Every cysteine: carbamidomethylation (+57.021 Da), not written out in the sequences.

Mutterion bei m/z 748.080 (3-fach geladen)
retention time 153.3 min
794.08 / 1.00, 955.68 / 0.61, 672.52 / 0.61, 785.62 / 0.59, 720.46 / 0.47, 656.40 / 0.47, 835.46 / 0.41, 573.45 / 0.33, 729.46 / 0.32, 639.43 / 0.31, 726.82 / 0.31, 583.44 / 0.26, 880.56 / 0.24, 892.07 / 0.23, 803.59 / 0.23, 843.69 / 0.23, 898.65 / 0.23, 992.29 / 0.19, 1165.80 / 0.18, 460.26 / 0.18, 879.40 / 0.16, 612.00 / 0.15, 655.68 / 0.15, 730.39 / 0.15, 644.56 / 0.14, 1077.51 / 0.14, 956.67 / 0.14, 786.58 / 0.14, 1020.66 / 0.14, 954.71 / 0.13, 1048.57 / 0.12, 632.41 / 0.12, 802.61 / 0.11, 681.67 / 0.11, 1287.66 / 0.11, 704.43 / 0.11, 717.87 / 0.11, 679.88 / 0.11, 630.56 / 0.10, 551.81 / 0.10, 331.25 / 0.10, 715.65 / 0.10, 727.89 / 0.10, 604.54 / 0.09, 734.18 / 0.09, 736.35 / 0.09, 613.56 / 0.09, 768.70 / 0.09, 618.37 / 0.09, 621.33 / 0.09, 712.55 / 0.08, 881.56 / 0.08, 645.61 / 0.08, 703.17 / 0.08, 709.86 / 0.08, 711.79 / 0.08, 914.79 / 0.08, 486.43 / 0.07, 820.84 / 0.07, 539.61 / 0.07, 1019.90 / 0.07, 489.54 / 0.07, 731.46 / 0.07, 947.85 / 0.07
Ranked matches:
#1 AGDK[Carbamyl]AAVFGCGPIGLLVIEALK (fair)
#2 [Carbamyl]-AGDKAAVFGCGPIGLLVIEALK (speculative)
The fragments leave the site open.
Taxon: Bacillus subtilis | Measured neutral mass: 2241.218 Da
Identified fragments, taking the likeliest candidate: 794.08 y15++, 955.68 y9, 672.52 y6, 785.62 y7, 720.46 y14++, 656.40 b7, 835.46 b17++, 573.45 y5, 729.46 b15++, 583.44 y11++, 892.07 b18++, 803.59 b8, 843.69 y16++, 898.65 y8, 992.29 b20++, 1165.80 y11, 460.26 y4, 879.40 y17++, 612.00 y12++, 644.56 b13++, 1077.51 b11, 786.58 y7 isotope, 1020.66 b10, 1048.57 b21++ or y20-H2O++, 1287.66 b13, 331.25 y3, 914.79 y18++, 486.43 b5, 539.61 b11++

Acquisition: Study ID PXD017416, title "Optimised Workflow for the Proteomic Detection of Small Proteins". The sample was sourced from Bacillus subtilis subsp. subtilis str. 168. Cells sonicated; optional small-protein enrichment on 8.5 nm pore styrene-divinylbenzene resin; TCEP/iodoacetamide; digestion with trypsin, Lys-C or Arg-C (RapiGest in main experiment); C18 tips; nanoLC C18 20 cm; top20 CID on Orbitrap Elite or top10 HCD on Q Exactive. Sample details: strain: 168 trp+; material: cells; extract: Lys-C digest; method: LTQ Orbitrap Elite, CID. Peptides were generated by digestion with trypsin. For these spectra the fragmentation method was CID. Fragment masses are of low resolution, good to about 0.5 m/z.